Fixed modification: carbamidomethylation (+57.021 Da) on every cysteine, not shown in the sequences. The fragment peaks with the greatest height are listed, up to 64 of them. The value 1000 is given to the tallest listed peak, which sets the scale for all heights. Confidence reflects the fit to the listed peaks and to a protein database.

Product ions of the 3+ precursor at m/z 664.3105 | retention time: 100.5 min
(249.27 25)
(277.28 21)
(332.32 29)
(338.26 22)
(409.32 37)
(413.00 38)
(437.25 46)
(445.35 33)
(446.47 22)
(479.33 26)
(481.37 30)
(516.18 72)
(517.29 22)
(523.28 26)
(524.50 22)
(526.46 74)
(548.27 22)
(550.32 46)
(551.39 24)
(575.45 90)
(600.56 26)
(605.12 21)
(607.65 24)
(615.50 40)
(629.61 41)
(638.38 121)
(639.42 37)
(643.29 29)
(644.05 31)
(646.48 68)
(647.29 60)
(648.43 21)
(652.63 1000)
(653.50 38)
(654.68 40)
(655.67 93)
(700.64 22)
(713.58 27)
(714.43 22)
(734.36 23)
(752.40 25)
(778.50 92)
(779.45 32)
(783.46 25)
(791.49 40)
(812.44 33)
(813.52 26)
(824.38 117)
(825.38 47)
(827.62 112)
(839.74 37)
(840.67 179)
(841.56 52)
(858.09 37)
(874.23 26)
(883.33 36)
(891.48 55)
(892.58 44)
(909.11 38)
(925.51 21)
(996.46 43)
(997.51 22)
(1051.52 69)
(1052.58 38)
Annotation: y2 +YR at 338.26, y3 +A at 409.32, y4 +N at 523.28, y5 +D at 638.38, y6 +W at 824.38, y7 +T at 925.51, y9(2+) +SS at 550.32, y15(2+) at 858.09, b2 +LY at 277.28, b7 at 791.49, b15(2+) at 827.62, b11-H2O(2+) at 575.45, a2 at 249.27, y5 13C at 639.42, y6 13C at 825.38
Rank 1: LYGQDTLTSSTWDNAYR
Match probability: 90%
Chemical formula: C87H127N23O31
Mass error: +1.4 ppm
Residues whose order the peaks leave open: L1-Y2, G3-L7, Y16-R17

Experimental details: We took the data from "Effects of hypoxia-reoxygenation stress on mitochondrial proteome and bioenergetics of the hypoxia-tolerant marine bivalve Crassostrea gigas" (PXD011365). The sample was obtained from Magallana gigas. Conditions of this sample: material: gill mitochondria; extract: phosphoprotein-enriched mitochondrial proteins. The sample was digested using trypsin. The experiment used CID for fragmentation. Fragments were measured at unit resolution, so match them within 0.5 m/z.